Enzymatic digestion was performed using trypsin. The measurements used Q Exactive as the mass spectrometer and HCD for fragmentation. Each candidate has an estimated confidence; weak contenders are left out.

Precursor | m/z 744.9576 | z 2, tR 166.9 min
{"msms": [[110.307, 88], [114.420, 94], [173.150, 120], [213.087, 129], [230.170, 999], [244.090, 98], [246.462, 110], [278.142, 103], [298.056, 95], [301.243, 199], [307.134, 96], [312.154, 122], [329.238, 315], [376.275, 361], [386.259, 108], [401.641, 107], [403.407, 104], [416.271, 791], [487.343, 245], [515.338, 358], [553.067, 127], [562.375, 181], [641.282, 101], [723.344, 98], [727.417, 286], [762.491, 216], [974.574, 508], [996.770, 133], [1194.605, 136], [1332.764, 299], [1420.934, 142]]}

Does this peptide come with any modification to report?
Yes, the peptide carries a TMT 6/10/11-plex tag on the N-terminus and a TMT 6/10/11-plex tag on K10.

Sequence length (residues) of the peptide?
A total of 10 residues.

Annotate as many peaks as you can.
y1 376.275
y3 562.375
y5 762.491
y7 974.574
b1 329.238
b2 416.271
b3 515.338
b5 727.417
a1 301.243
a3 487.343
internal PD 213.087
internal VPD 312.154
tag ion 230.170

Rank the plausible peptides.
1. [TMT6plex]-VSVPDVTSVK[TMT6plex]	secure, 99%